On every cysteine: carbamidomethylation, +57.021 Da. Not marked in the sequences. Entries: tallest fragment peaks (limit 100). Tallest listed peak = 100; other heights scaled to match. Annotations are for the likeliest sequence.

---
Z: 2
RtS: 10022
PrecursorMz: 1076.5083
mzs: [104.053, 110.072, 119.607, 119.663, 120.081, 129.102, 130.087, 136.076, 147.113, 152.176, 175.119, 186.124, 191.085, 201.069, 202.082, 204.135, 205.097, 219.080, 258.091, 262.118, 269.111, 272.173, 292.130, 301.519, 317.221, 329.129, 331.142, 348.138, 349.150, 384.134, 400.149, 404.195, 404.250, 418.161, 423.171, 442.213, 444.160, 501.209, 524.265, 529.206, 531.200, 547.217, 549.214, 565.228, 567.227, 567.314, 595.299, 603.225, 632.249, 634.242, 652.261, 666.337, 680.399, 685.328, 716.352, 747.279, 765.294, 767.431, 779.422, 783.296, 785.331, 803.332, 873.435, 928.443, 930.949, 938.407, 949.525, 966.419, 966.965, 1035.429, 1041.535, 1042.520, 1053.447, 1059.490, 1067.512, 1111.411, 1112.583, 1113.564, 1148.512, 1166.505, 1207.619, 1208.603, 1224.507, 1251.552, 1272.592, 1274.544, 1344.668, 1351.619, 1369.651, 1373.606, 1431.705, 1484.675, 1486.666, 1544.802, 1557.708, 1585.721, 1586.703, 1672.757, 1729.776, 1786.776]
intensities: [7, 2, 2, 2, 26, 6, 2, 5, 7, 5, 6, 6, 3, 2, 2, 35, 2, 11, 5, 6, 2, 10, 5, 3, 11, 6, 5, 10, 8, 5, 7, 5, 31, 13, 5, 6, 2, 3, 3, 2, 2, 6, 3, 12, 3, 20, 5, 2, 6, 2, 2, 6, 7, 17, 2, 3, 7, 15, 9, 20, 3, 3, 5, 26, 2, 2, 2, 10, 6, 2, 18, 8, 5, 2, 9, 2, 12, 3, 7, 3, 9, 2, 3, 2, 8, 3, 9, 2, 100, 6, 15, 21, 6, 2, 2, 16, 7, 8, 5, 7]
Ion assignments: immonium H (110.072) | immonium Y (136.076) | y1 (175.119) | b3 (292.130) | y3 (524.265) | b10-NH3^2+ (529.206) | y4 (595.299) | y5 (666.337) | y12^2+ (716.352) | y6 (779.422) | y15^2+ (873.435) | y16^2+ (930.949) | y8 (949.525) | prec-H2O^2+ (1067.512) | y10 (1207.619) | b12 (1274.544) | y11 (1344.668) | b13 (1373.606) | y12 (1431.705) | b14 (1486.666) | y13 (1544.802) | b15 (1557.708)
Matches:
1. GYADNSLSHEEAVLAAYWR	90%
PTMs: none; Calculated mass: 2151.0021 Da; Mass error: -0.0 ppm; Intensity explained: 15%; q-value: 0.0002; Protein: Fatty acid synthase (FASN, P12276); Observed mass: 2151.002 Da; Termini: one end was not made by the enzyme

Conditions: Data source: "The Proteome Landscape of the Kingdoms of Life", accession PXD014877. Experimental condition: organism: Gallus gallus; fraction: high-pH fraction 7. Cleavage enzyme: trypsin. Instrument = Q Exactive; fragmentation = HCD.